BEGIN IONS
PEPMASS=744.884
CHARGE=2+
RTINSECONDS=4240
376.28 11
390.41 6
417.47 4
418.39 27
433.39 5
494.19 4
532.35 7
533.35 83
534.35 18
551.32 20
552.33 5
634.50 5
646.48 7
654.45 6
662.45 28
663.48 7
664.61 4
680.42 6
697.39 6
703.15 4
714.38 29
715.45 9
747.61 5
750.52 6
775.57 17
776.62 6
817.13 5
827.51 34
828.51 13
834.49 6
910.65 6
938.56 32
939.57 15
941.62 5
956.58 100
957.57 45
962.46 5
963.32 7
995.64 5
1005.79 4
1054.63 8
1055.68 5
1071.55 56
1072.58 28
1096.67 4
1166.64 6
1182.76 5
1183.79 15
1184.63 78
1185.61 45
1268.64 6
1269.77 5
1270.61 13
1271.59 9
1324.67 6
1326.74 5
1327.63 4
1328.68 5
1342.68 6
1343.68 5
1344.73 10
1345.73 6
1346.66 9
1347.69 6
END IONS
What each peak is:
  494.19 y3+ +TW(diox)R
  551.32 y4+ +G
  714.38 y5+ +Y
  827.51 y6+ +L
  956.58 y7+ +E
  1071.55 y8+ +D
  418.39 b1+ +(itraq8)-L
  533.35 b2+ +D
  662.45 b3+ +E
  775.57 b4+ +L
  938.56 b5+ +Y
  995.64 b6+ +G
  1096.67 b7+ +T
  376.28 y2-NH3+
  697.39 y5-NH3+
  390.41 a1+
  634.50 a3+
  747.61 a4+
  910.65 a5+
  552.33 y4+ isotope
  663.48 b3+ isotope
  715.45 y5+ isotope
  776.62 b4+ isotope
  828.51 y6+ isotope
  939.57 b5+ isotope
  957.57 y7+ isotope
  1072.58 y8+ isotope
Interpretation: (itraq8)-LDELYGTW(diox)R, very likely, 85%
PTMs: an iTRAQ 8-plex tag on the N-terminus and dioxidation on W8
Chemical formula: C60[13C]7H101N16[15N]O21
Cleavages seen: 7 of 8
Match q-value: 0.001
Measured neutral mass: 1487.753 Da
Order not shown by the fragments: W8-R9

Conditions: Sample from Rattus rattus. Sample conditions: material: INS-1E insulinoma cells; strain: INS-1E. Protein cleavage by trypsin. Data were collected with CID fragmentation on LTQ Orbitrap Velos. Low-resolution MS/MS; allow 0.5 m/z on fragment masses.